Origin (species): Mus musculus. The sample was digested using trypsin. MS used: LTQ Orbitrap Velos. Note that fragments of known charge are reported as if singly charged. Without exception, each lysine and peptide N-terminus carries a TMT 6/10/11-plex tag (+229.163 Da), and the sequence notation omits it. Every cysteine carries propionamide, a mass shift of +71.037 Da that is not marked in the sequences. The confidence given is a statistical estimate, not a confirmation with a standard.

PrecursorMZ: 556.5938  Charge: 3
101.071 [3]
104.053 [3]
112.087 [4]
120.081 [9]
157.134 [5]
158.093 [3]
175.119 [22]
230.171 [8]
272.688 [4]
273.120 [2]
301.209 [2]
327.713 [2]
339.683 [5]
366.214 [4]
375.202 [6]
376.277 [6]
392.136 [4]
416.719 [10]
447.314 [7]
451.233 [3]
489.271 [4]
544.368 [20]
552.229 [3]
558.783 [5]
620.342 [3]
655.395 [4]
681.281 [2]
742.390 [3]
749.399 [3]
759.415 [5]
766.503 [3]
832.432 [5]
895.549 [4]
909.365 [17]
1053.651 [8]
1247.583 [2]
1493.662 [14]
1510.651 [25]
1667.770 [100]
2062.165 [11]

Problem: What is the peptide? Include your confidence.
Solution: AMGNRPMEMMDR
Assignment confidence: high

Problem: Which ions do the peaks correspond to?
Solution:
| m/z | ion |
|---|---|
| 175.119 | y1 |
| 552.229 | y4 |
| 909.365 | y7 |
| 301.209 | b1 |
| 489.271 | b3 |
| 759.415 | b5 |
| 558.783 | b8++ |
| 1247.583 | b9 |
| 1493.662 | b11 |
| 158.093 | y1-NH3 |
| 273.120 | y2-NH3 |
| 742.390 | b5-NH3 |
| 1667.770 | parent |
| 104.053 | Imm-M |
| 112.087 | Imm-R-NH3 |
| 230.171 | intact tag |

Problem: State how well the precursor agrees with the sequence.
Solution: Against the calculated m/z of 556.5944, the error is -1.1 ppm.